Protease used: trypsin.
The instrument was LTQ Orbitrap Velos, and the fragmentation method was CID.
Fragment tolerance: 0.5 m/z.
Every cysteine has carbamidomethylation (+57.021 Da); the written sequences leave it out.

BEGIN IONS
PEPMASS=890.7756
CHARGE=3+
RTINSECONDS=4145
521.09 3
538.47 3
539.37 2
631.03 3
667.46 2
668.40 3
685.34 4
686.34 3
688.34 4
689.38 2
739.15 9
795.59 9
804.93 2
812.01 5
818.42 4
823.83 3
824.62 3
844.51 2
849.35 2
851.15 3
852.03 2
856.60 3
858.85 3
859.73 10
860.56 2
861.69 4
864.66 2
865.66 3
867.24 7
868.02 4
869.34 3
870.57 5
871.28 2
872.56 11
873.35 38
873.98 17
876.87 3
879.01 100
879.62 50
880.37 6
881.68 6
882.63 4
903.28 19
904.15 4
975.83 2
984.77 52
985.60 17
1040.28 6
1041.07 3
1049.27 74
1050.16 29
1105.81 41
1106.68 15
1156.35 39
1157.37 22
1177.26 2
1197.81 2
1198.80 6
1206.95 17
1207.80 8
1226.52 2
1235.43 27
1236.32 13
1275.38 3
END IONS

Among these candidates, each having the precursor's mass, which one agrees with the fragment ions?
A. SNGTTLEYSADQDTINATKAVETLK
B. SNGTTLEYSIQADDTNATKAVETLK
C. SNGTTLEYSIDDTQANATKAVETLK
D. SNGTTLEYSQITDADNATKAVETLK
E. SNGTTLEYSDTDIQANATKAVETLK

Choice D (SNGTTLEYSQITDADNATKAVETLK). Tally of matched b and y ions: 10 for A, 10 for B, 10 for C, 13 for D and 9 for E.

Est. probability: 99%
Assignments: 631.03 = y12++; 688.34 = y13++; 739.15 = y14++; 795.59 = y15++; 859.73 = y16++; 903.28 = y17++; 984.77 = y18++; 1049.27 = y19++; 1105.81 = y20++; 1156.35 = y21++; 1206.95 = y22++; 1235.43 = y23++; 872.56 = y8-NH3; 685.34 = b7-H2O; 849.35 = b8-NH3